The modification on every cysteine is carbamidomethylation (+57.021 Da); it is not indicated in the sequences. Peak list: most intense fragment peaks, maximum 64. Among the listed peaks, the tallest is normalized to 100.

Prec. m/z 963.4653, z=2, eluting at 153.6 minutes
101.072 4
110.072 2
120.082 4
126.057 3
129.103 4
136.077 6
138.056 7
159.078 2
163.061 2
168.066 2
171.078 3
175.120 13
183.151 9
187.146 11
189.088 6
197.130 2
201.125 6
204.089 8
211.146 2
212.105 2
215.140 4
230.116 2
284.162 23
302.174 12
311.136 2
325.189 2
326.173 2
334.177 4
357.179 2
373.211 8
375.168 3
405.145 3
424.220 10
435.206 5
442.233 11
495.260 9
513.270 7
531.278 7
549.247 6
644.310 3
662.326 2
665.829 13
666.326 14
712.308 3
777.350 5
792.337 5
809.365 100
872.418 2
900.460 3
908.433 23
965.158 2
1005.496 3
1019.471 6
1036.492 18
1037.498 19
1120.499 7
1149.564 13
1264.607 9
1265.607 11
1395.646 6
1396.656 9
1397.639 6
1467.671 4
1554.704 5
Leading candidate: STLASAMDIQVPYNMER
Probability: 0.99
Not ruled out: nothing close
Formula: C81H132N22O28S2; Calculated mass: 1924.9023 Da; Precursor error: +7.1 ppm; Intensity explained: 73%; Cleavages seen: 13 of 16; Protein match: Threonine synthase-like 2 (THNSL2, Q86YJ6); Position in protein: 308-324; Organism: Homo sapiens; Neutral mass: 1924.916 Da; Order not shown by the fragments: S1-T2, S5-A6, M15-E16
Fragment annotation:
- Q immonium, 101.072
- Y immonium, 136.077
- internal-AS, 159.078
- b2-H2O, 171.078
- y1, 175.120
- internal-TL-CO, 187.146
- b2, 189.088
- internal-VP, 197.130
- internal-ASA-H2O, 212.105
- internal-TL, 215.140
- internal-ASA, 230.116
- b3-H2O, 284.162
- b3, 302.174
- internal-QVP, 325.189
- internal-DIQ, 357.179
- b4, 373.211
- internal-PYN, 375.168
- internal-SAMD, 405.145
- y3, 435.206
- b5-H2O, 442.233
- b6-H2O, 513.270
- b6, 531.278
- y4, 549.247
- b7-H2O, 644.310
- b7, 662.326
- y5, 712.308
- b8, 777.350
- y6-NH3, 792.337
- y6, 809.365
- b9-H2O, 872.418
- y7, 908.433
- y8-NH3, 1019.471
- y8, 1036.492
- y8 iso1, 1037.498
- y9, 1149.564
- y10, 1264.607
- y10 iso1, 1265.607
- y11, 1395.646
- y11 iso1, 1396.656

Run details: Sample species: Homo sapiens. Sample conditions: method: Q Exactive, LC-MS/MS. The digesting enzyme was trypsin. Fragmented using HCD.